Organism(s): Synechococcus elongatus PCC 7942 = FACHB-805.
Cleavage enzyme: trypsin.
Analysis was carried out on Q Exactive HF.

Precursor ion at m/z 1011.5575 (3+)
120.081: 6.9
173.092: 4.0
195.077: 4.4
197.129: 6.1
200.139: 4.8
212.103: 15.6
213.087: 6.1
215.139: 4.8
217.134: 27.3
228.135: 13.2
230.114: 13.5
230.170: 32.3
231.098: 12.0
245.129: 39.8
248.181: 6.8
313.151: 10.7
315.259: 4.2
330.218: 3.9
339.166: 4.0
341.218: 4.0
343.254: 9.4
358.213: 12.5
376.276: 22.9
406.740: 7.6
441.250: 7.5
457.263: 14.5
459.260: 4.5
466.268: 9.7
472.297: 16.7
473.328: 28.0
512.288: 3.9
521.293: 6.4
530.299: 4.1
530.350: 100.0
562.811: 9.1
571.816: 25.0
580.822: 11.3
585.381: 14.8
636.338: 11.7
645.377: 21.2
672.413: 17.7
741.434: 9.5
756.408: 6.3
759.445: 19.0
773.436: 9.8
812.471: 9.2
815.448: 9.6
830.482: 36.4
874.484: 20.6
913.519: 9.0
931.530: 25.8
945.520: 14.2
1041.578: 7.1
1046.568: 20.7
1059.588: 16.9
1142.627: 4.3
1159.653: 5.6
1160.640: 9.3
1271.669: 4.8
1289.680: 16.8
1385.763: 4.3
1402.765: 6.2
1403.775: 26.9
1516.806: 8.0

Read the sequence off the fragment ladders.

In neutral form, the 3+ precursor at m/z 1011.5575 has a mass of 3031.651 Da.

y ions, from the C-terminus, starting at water plus a proton (19.018):
y1 376.276: +357.258 = K(+229.16)
y2 473.328: +97.052 = P
y3 530.350: +57.022 = G
y4 645.377: +115.027 = D
y5 773.436: +128.059 = Q
y6 874.484: +101.048 = T
y7 945.520: +71.036 = A
y8 1046.568: +101.048 = T
y9 1159.653: +113.085 = L/I
y11 1403.775: +244.122 = a gap that fits F + P, or L/I + M (order open)
The whole peptide (MH+) lies 1628.88 above the last y ion, matching a stretch of undetermined residues

b-ion ladder, read starting at the N-terminus, from a single proton (1.007):
b1 343.254: +342.247 = L/I with the terminal +229.16
b2 472.297: +129.043 = E
b3 585.381: +113.084 = L/I
b4 672.413: +87.032 = S
b5 759.445: +87.032 = S
b6 830.482: +71.037 = A
b7 931.530: +101.048 = T
b8 1059.588: +128.058 = Q
b9 1160.640: +101.052 = T
b10 1289.680: +129.040 = E
b11 1402.765: +113.085 = L/I
b12 1516.806: +114.041 = N

b 1516.806 plus y 1403.775 differs from the neutral mass plus two protons by 113.08 = L/I

Combined: [+229.1629]-LELSSATQTELNL[gap 244.122]LTATQDGPK[+229.1629]. These steps give only the mass of each gap. Leu and Ile weigh the same, so both are written L.

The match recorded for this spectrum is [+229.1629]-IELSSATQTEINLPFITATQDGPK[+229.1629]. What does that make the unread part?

PF weighs 244.121, for the gap of 244.122.
Total: 3031.648 Da calculated, 3031.651 Da from the precursor.

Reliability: 0.99
Annotated peaks:
* 376.276 = y1
* 473.328 = y2
* 530.350 = y3
* 645.377 = y4
* 773.436 = y5
* 874.484 = y6
* 945.520 = y7
* 1046.568 = y8
* 1159.653 = y9
* 1403.775 = y11
* 343.254 = b1
* 472.297 = b2
* 585.381 = b3
* 672.413 = b4
* 759.445 = b5
* 830.482 = b6
* 931.530 = b7
* 1059.588 = b8
* 1160.640 = b9
* 1289.680 = b10
* 1402.765 = b11
* 1516.806 = b12
* 756.408 = y5-NH3
* 571.816 = y9-NH3++
* 741.434 = b5-H2O
* 812.471 = b6-H2O
* 913.519 = b7-H2O
* 1041.578 = b8-H2O
* 1142.627 = b9-H2O
* 1271.669 = b10-H2O
* 315.259 = a1
* 173.092 = internal AT
* 197.129 = internal IT-H2O
* 200.139 = internal IN-CO
* 212.103 = internal TQ-H2O
* 213.087 = internal TE-H2O
* 215.139 = internal IT
* 217.134 = internal PF-CO
* 228.135 = internal IN
* 230.114 = internal TQ
* 231.098 = internal TE
* 245.129 = internal PF
* 341.218 = internal INL
* 358.213 = internal LPF
* 459.260 = internal PFIT
* 530.299 = internal PFITA
* 120.081 = Imm-F
* 230.170 = intact tag